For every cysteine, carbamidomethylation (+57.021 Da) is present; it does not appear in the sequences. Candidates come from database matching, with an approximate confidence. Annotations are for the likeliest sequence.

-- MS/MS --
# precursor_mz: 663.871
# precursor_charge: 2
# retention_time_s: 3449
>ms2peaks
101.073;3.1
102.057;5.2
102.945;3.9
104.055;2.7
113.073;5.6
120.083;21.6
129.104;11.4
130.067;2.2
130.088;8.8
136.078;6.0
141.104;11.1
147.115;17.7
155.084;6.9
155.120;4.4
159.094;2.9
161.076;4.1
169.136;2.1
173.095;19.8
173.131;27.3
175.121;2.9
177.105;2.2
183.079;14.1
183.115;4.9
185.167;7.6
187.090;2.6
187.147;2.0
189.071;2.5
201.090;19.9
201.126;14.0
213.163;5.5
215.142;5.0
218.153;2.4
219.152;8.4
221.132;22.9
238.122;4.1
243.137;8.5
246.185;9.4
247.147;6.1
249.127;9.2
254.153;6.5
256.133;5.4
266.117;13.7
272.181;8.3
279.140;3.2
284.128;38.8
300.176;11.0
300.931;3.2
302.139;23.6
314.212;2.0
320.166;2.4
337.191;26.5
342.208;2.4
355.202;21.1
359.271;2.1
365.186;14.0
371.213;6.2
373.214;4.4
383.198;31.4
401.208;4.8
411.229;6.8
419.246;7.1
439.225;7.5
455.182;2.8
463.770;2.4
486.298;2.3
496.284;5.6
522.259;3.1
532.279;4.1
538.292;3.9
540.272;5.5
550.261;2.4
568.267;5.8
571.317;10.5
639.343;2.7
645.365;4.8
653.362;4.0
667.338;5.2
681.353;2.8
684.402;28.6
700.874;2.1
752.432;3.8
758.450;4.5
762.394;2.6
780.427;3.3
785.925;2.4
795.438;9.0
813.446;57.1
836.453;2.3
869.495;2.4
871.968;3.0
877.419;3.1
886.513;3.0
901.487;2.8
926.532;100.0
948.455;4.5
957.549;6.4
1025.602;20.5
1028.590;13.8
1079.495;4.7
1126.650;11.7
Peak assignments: y8 at 926.532 | y7 at 813.446 | b3-H2O at 284.128 | b4-H2O at 383.198 | y6 at 684.402 | internal TV-CO at 173.131 | b3 at 302.139 | y9 at 1025.602 | b2 at 201.090 | a2 at 173.095 | y1 at 147.115 | b2-H2O at 183.079 | internal TV at 201.126 | y10 at 1126.650 | y1-H2O at 129.104 | y5 at 571.317 | y2 at 246.185 | y7-H2O at 795.438 | y1-NH3 at 130.088 | internal LE at 243.137 | internal VL-CO at 185.167 | internal LN[Ammonia-loss]DL at 439.225 | b5-H2O at 496.284 | internal VL at 213.163 | a1 at 102.057 | internal LE-CO at 215.142 | internal TV-H2O at 183.115 | b4 at 401.208 | a4 at 373.214 | internal ELN[Ammonia-loss]D at 455.182 | internal VLE at 342.208 | y8²⁺ at 463.770 | y3 at 359.271 | internal TVL at 314.212
Candidates, best first:
* EATVLELN[Ammonia-loss]DLVK 75%
Precursor neutral mass: 1325.727 Da

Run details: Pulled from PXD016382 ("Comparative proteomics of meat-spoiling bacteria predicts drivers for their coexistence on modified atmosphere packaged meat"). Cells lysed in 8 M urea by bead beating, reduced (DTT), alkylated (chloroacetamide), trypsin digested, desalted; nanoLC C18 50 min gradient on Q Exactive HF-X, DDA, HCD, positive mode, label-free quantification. Sample details: material: bacterial cells; medium: meat simulation medium; time: exponential growth phase. Enzyme: trypsin. Instrument: Q Exactive HF-X, HCD.